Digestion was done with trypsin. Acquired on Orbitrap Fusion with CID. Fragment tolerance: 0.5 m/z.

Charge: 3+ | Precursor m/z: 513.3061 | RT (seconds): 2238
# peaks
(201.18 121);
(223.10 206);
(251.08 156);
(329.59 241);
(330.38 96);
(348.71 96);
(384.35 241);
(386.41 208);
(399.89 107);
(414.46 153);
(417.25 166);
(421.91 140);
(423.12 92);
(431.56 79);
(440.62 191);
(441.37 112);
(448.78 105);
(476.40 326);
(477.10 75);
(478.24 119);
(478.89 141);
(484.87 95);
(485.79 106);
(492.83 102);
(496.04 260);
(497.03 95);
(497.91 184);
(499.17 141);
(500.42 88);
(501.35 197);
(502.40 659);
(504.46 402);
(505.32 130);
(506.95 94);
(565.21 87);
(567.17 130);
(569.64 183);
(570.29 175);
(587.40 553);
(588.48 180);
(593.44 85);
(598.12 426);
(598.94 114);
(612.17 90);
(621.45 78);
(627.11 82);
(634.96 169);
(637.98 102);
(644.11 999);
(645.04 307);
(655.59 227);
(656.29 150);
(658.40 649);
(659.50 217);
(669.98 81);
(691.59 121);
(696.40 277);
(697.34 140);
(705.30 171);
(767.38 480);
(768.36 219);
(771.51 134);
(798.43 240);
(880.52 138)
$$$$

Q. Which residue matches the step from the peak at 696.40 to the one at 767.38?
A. Taking the difference yields 70.98, in agreement with alanine (A), residue mass 71.04.

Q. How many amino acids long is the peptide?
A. 14 residues in total.

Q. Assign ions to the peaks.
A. 417.25 (y(3)), 587.40 (y(5)), 658.40 (y(6)), 771.51 (y(7)), 386.41 (y(7) 2+), 421.91 (y(8) 2+), 634.96 (y(12) 2+), 691.59 (y(13) 2+), 696.40 (b(6)), 348.71 (b(6) 2+), 767.38 (b(7)), 384.35 (b(7) 2+), 880.52 (b(8)), 476.40 (b(9) 2+), 570.29 (y(5)-NH3), 477.10 (y(9)-H2O 2+), 478.24 (b(4)-H2O), 431.56 (b(8)-H2O 2+), 588.48 (y(5) isotope), 659.50 (y(6) isotope), 697.34 (b(6) isotope), 768.36 (b(7) isotope)

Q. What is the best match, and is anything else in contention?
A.
  RLPEAEALAAVNKR (99%)

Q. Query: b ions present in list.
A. b6, b7, b8 and b9.

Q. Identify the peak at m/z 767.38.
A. Assignment for m/z 767.38: b(7), i.e. the first 7 residues (RLPEAEA), charge 1+.